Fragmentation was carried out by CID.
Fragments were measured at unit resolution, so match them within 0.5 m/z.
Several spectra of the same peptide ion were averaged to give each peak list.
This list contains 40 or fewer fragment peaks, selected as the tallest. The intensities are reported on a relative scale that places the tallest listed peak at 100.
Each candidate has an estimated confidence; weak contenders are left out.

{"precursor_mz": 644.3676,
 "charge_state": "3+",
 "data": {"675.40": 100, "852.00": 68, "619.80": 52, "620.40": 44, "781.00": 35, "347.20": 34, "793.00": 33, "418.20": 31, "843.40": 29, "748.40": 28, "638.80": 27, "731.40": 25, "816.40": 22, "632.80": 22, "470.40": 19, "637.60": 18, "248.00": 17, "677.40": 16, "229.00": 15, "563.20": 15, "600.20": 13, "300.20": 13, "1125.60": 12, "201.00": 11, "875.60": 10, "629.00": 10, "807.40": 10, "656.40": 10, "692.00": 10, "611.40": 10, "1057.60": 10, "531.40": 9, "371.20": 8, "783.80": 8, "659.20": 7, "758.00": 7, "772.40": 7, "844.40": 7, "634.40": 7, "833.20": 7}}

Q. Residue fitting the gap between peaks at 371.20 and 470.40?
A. The residue mass of valine (V) is 99.07, which matches the gap of 99.20.

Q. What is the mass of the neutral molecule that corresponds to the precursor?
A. (m/z − 1.00728) × 3 = 1930.081 Da.

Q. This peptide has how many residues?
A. Number of residues: 19.

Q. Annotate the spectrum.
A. y(2) (248.00) | y(3) (347.20) | y(4) (418.20) | y(5) (531.40) | y(7) (675.40) | y(9) (875.60) | y(14)^2 (731.40) | y(15)^2 (781.00) | y(16)^2 (816.40) | y(17)^2 (852.00) | b(2) (229.00) | b(3) (300.20) | b(4) (371.20) | b(5) (470.40) | b(12)^2 (629.00) | b(16)^2 (793.00) | y(13)-17^2 (659.20) | b(11)-18 (1125.60) | b(11)-18^2 (563.20) | b(12)-18^2 (619.80) | b(14)-18^2 (692.00) | b(15)-18^2 (748.40) | b(16)-18^2 (783.80)

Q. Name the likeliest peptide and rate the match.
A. DLAAVQMTLLSLGSLAVTK (very strong, 99%)